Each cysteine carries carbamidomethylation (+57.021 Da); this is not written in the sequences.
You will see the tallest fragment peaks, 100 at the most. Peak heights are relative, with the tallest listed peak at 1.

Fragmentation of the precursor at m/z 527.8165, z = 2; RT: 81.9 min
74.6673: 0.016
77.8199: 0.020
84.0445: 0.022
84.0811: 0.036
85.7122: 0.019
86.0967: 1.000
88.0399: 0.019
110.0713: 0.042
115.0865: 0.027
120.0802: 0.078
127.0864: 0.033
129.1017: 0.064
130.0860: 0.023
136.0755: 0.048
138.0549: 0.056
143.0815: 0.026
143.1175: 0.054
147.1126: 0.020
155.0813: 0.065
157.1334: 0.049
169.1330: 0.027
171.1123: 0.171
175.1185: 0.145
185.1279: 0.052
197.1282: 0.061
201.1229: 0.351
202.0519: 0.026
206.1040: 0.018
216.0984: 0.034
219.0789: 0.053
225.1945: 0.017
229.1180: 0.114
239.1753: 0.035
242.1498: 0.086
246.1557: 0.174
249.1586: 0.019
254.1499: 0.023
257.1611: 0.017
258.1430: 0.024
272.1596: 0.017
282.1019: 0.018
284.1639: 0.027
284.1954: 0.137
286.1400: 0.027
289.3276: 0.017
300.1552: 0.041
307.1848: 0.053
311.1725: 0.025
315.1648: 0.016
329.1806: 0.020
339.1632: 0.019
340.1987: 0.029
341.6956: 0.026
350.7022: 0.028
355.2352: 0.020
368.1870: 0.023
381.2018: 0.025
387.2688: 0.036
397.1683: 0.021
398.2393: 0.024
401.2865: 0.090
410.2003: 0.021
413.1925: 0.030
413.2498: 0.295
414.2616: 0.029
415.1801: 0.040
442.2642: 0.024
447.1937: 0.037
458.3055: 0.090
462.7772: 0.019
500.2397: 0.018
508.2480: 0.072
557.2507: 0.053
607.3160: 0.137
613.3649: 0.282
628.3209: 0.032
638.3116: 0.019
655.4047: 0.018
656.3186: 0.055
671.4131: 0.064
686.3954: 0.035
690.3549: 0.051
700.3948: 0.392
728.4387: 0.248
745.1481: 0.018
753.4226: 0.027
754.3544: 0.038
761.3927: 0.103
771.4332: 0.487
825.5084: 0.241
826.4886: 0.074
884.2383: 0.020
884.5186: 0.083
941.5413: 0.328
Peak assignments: 86.10 -> imm(L/I), 88.04 -> imm(D), 143.12 -> a2, 157.13 -> int LA-CO, 171.11 -> b2, 175.12 -> y1, 185.13 -> int LA, 201.12 -> int DL-CO, 229.12 -> int DL, 242.15 -> int GLA, 254.15 -> int LAS-H2O, 272.16 -> int LAS, 284.20 -> b3, 307.18 -> y5++, 329.18 -> int GLAS, 341.70 -> y6-H2O++, 350.70 -> y6++, 355.24 -> b4, 401.29 -> y3, 442.26 -> b5, 613.36 -> y5, 700.39 -> y6, 753.42 -> y7-H2O, 771.43 -> y7, 884.52 -> y8, 941.54 -> y9
Putative peptide: IGLASPDLIR
Estimated probability: 99%
Close rivals: none found
Modified residues: none
Calculated monoisotopic mass: 1053.6182 Da
Matched intensity: 55%
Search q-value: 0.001
Measured neutral mass: 1053.618 Da
Order taken from the database: P6-D7

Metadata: Recorded for this sample: organism: Loripes orbiculatus with symbionts (Candidatus Thiodiazotropha taylori, Shewanella sp.); material: gill tissue; setting: intertidal seagrass sediment. Peptides were generated by digestion with trypsin. The peptide ions were fragmented by HCD; the mass spectrometer was Q Exactive HF.